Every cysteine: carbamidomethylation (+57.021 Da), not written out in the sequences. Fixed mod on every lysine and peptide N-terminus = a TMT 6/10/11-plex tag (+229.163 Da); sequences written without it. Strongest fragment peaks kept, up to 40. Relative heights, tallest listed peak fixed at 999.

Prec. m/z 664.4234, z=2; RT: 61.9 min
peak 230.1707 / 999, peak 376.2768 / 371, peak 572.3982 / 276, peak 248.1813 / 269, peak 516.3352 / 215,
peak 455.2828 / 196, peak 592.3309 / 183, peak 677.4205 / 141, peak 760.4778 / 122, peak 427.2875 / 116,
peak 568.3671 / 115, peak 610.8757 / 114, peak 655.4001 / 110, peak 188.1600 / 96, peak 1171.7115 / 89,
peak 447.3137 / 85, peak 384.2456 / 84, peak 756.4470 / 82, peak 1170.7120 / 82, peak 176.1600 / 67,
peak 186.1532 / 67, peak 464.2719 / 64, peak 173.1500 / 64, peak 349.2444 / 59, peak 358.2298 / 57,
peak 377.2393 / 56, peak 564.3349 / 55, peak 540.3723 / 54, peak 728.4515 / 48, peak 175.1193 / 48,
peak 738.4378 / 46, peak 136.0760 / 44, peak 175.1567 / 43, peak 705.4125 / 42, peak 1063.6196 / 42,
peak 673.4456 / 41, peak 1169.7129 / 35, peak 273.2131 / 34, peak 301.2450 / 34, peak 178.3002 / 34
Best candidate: PGAISTPVK
ID confidence: secure, 99%
Mods: only the fixed ones
Precursor mass error: +3.4 ppm
Matched intensity: 56%
Bonds covered: 6 of 8
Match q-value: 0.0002
Taxon: Mus musculus
Neutral mass: 1326.832 Da
Peaks accounted for: 230.1707 -> intact tag; 376.2768 -> y1; 384.2456 -> b2; 427.2875 -> a3; 455.2828 -> b3; 540.3723 -> a4; 568.3671 -> b4; 572.3982 -> y3; 655.4001 -> b5; 673.4456 -> y4; 728.4515 -> a6; 738.4378 -> b6-H2O; 756.4470 -> b6; 760.4778 -> y5

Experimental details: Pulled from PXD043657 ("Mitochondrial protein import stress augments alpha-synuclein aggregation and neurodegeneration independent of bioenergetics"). Organism of origin: Mus musculus. The sample: material: spinal cord, Triton X-100 insoluble fraction; extract: 0.5% Triton X-100 insoluble fraction. Protein digestion was performed with trypsin. Data acquired on Orbitrap Fusion Lumos.